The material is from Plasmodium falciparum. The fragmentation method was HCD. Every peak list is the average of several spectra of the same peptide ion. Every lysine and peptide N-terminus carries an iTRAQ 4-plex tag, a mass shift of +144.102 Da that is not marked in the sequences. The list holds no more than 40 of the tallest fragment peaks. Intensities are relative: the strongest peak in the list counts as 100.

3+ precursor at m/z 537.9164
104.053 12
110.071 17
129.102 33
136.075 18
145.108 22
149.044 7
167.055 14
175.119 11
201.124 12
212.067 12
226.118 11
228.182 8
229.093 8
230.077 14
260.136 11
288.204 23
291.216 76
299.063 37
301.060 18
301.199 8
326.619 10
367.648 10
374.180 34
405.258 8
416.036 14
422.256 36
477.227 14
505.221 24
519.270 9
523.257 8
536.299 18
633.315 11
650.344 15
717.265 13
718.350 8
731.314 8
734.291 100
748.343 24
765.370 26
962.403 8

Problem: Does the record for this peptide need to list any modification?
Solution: The answer is no.

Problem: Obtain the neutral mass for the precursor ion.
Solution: Computed: 1610.727 Da. Method: (m/z − 1.00728) × 3.

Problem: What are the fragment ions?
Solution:
* 734.291 = b5
* 291.216 = y1
* 422.256 = y2
* 374.180 = b2
* 765.370 = y5
* 505.221 = b3
* 748.343 = y5-NH3
* 145.108 = whole tag
* 536.299 = y3
* 650.344 = y4
* 477.227 = a3
* 230.077 = int ND
* 717.265 = b5-NH3
* 104.053 = imm(M)
* 260.136 = b1
* 633.315 = y4-NH3
* 519.270 = y3-NH3
* 962.403 = b7
* 229.093 = int NN

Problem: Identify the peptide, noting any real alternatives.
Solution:
  DNMNDIDNNMK, high

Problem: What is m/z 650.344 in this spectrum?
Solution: For m/z 650.344, the assignment is y4: the last 4 residues (NNMK), charge 1+.

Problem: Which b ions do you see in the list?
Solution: b1, b2, b3, b5 and b7.

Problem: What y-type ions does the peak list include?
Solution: y1, y2, y3, y4 and y5.